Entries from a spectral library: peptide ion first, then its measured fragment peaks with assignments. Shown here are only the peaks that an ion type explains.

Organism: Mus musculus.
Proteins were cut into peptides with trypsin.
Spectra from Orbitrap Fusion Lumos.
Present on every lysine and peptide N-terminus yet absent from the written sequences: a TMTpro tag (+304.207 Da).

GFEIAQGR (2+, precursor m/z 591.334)
112.0869	6	imm. R-NH3
120.0807	5	imm. F
158.0918	20	y1-NH3
175.1187	41	y1
200.1027	10	int. AQ
215.1136	12	y2-NH3
232.1400	14	y2
277.1181	8	int. FE
305.2140	12	whole tag
343.1721	11	y3-NH3
360.1987	10	y3
362.2356	14	b1
414.2093	8	y4-NH3
431.2360	16	y4
481.3087	5	a2
509.3039	16	b2
544.3200	59	y5
610.3509	8	a3
638.3461	100	b3
673.3622	9	y6
723.4352	9	a4
751.4298	48	b4
820.4307	9	y7
822.4663	37	b5
Match confidence: very strong

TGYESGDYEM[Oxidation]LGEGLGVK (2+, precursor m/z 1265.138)
136.0755	7	imm. Y
305.2142	26	whole tag
378.2674	7	a1
406.2619	32	b1
451.3193	100	y1
463.2840	18	b2
550.3882	17	y2
598.3522	22	a3
607.4092	68	y3
626.3456	32	b3
720.4936	14	y4
727.3945	15	a4
755.3887	53	b4
777.5150	55	y5
842.4207	16	b5
881.4327	6	b6-H2O
888.5446	8	y6-H2O
906.5558	10	y6
963.5775	41	y7
1014.4690	69	b7
1076.6600	14	y8
1149.5367	16	a8
1159.6997	18	y9-CH4SO
1177.5319	22	b8
1306.5757	44	b9
1389.6119	22	b10-CH4SO
1451.8015	12	y11-CH4SO
1502.6981	12	b11-CH4SO
1559.7106	9	b12-CH4SO
1710.8756	10	y14-CH4SO
1745.7809	7	b14-CH4SO
Match confidence: very strong

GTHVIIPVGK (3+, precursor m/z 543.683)
110.0712	9	imm. H
169.1333	9	int. PV-CO
197.1281	3	int. PV
305.2139	4	whole tag
451.3192	6	y1
463.2841	10	b2
508.3411	30	y2
572.3470	24	a3
582.3313	5	b3-H2O
600.3418	100	b3
607.4091	11	y3
671.4146	9	a4
699.4105	61	b4
704.4617	53	y4
812.4941	20	b5
817.5451	4	y5
925.5756	2	b6
Match confidence: very strong

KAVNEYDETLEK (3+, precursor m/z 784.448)
305.2143	82	whole tag
369.2625	27	b1^2
451.3196	100	y1
454.3139	16	b3^2
580.3624	57	y2
693.4445	39	y3
737.5176	17	b1
794.4958	36	y4
820.9417	21	b9-H2O^2
923.5394	29	y5
951.0056	19	b11^2
1038.5602	27	y6
1122.7097	17	a5
1150.7112	30	b5
1428.7982	66	b7
1557.8420	26	b8
1658.8959	21	b9
Match confidence: very strong